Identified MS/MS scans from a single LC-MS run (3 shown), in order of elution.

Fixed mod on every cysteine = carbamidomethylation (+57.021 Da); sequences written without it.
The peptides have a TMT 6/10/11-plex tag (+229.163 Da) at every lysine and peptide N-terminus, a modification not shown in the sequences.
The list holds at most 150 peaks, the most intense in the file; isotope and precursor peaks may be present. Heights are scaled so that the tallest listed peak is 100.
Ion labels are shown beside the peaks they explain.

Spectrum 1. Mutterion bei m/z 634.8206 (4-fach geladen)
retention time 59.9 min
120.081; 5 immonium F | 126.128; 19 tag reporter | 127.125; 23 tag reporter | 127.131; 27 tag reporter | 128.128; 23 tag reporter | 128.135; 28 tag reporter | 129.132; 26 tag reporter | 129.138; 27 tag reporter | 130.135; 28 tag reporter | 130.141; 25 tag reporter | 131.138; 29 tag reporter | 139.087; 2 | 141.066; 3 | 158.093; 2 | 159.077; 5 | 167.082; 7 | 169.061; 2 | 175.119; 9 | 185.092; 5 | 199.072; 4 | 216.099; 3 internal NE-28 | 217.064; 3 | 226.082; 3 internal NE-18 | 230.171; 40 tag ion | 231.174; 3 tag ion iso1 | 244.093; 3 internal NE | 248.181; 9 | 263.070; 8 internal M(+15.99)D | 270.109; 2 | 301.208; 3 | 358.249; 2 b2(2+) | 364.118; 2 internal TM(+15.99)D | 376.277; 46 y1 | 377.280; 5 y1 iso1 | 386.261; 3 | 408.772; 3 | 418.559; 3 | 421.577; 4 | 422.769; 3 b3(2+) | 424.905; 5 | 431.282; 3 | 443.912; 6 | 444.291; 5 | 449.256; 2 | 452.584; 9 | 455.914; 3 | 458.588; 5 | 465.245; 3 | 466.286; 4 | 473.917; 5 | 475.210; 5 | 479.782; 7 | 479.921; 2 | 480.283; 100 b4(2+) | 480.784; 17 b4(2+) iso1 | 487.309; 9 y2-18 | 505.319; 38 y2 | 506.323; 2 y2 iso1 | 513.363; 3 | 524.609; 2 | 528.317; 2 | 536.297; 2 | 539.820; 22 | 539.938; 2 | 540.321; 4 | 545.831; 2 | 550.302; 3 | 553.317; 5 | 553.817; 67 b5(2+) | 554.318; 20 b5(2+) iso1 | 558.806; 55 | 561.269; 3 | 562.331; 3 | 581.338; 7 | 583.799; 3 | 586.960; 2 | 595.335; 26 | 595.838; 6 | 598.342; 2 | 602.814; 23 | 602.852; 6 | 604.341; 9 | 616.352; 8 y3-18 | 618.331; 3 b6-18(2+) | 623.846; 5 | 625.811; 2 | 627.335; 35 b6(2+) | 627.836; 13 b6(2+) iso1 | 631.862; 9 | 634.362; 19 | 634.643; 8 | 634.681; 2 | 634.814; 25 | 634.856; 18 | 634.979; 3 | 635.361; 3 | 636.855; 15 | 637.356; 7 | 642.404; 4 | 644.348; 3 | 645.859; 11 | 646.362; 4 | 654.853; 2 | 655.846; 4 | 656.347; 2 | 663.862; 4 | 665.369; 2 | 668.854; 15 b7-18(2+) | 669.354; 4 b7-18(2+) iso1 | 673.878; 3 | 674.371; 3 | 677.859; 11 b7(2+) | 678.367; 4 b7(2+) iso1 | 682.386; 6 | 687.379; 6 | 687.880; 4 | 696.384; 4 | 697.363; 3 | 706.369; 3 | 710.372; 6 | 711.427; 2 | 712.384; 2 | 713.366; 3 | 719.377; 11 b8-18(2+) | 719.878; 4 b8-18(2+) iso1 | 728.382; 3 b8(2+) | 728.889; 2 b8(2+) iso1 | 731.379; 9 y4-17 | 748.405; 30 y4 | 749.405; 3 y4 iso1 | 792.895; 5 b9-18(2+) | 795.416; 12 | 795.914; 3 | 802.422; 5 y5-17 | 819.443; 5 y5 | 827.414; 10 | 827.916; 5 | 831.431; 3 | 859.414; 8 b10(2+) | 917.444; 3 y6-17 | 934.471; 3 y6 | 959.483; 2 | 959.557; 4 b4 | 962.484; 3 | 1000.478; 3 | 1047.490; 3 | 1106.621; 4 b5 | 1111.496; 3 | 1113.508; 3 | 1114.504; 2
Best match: KQEDFM(+15.99)TTM(+15.99)DANEEK, 99%

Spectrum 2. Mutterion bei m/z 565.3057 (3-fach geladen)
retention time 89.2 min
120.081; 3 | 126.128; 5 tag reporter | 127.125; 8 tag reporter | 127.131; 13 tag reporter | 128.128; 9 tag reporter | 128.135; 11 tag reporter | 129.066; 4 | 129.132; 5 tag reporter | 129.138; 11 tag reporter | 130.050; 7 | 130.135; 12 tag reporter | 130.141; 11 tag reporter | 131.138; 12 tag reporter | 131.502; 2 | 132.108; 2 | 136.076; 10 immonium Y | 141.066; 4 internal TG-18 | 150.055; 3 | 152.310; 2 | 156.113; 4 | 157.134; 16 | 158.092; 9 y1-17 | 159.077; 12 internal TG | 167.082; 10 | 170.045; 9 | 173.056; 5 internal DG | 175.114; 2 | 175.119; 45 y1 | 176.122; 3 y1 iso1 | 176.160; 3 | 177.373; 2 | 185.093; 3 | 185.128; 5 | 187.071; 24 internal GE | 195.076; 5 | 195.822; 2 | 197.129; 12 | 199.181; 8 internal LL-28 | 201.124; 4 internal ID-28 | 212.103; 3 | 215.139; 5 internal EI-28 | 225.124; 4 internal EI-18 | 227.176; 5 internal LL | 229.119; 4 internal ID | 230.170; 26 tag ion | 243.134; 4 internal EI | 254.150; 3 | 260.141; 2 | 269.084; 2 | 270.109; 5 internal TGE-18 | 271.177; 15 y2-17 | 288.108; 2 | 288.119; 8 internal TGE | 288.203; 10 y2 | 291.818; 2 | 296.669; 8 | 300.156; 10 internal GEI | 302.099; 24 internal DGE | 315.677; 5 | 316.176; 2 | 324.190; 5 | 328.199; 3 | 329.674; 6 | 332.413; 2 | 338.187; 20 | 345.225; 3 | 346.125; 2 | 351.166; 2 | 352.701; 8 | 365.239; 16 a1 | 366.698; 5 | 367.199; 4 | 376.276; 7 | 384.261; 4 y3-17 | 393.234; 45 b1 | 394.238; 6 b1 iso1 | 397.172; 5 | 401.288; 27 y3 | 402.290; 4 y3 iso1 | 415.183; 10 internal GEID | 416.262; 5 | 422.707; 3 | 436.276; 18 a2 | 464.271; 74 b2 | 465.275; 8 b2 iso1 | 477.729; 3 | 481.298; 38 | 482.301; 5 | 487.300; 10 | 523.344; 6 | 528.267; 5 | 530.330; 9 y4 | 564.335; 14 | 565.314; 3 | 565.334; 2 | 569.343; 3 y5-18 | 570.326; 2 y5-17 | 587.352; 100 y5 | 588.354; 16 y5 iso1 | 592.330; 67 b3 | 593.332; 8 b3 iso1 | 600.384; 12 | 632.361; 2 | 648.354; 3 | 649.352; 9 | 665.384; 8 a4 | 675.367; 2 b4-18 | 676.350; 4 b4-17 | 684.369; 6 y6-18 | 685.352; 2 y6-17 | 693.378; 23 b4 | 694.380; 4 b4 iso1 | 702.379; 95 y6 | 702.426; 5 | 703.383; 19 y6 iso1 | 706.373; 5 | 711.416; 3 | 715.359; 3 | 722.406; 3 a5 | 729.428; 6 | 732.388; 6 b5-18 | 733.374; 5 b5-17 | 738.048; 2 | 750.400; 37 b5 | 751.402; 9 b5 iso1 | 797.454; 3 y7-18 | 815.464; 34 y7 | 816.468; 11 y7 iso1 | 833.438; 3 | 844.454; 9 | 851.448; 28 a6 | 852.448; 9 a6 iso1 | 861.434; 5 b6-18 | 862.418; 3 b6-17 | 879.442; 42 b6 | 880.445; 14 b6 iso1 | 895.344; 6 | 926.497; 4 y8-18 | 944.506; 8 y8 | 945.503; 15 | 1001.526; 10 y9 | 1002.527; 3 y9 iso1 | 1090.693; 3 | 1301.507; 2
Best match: YAQTGEIDGELLR, 99%

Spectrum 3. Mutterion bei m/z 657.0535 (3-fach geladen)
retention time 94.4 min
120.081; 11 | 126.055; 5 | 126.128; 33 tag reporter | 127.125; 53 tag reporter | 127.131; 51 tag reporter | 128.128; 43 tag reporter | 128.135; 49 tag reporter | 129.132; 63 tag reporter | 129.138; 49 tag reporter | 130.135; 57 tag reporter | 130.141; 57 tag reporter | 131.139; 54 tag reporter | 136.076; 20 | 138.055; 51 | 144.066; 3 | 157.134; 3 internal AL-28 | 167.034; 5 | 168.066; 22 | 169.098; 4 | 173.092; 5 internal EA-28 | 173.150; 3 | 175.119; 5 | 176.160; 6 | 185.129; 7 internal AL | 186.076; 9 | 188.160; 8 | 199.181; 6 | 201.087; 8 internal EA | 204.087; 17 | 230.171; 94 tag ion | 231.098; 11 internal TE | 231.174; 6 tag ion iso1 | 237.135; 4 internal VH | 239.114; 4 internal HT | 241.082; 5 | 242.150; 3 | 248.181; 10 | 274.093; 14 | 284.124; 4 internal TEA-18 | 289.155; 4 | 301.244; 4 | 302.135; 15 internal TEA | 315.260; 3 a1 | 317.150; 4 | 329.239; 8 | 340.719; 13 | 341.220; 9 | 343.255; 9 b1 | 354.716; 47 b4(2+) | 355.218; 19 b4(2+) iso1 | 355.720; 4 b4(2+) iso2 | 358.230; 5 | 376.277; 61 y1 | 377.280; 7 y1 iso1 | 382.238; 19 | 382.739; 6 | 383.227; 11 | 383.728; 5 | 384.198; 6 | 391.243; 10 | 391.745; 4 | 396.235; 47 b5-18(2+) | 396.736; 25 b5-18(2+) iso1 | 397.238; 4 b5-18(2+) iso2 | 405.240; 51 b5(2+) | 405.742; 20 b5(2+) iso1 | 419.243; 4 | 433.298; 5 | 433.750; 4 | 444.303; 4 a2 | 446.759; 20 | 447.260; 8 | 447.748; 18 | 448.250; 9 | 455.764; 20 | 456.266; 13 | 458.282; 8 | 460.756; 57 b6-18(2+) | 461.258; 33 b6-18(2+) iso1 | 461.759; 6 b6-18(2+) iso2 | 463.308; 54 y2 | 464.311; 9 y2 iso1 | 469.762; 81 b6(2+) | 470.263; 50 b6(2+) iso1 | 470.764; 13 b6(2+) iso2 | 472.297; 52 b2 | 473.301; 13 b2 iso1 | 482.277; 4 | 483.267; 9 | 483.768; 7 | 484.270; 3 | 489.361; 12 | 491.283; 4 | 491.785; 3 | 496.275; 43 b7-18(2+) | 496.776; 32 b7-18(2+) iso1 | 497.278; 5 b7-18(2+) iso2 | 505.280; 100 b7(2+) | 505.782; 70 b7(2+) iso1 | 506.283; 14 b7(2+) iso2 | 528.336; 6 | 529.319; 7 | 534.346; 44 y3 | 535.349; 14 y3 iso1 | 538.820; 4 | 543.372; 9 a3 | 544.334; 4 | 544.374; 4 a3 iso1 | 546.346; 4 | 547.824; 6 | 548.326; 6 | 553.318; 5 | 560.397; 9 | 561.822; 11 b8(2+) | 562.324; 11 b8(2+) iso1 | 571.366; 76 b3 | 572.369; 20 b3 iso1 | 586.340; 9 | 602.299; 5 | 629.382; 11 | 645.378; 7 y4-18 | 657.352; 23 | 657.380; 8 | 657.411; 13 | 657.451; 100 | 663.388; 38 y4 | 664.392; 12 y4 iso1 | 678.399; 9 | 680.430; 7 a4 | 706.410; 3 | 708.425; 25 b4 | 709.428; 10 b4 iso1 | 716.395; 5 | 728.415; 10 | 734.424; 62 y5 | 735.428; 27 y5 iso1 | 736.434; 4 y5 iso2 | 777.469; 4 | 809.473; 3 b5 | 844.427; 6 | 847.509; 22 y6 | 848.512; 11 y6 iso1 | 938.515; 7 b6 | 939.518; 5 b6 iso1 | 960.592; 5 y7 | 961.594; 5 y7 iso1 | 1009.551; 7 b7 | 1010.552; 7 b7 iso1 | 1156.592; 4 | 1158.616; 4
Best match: LEVHTEALIAEASK, 99%

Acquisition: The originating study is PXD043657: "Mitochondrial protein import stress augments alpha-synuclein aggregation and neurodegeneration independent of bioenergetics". Source organism: Mus musculus. Sample conditions: material: spinal cord, Triton X-100 insoluble fraction; extract: 0.5% Triton X-100 insoluble fraction. Digestion was done with trypsin. The instrument used was Orbitrap Fusion Lumos.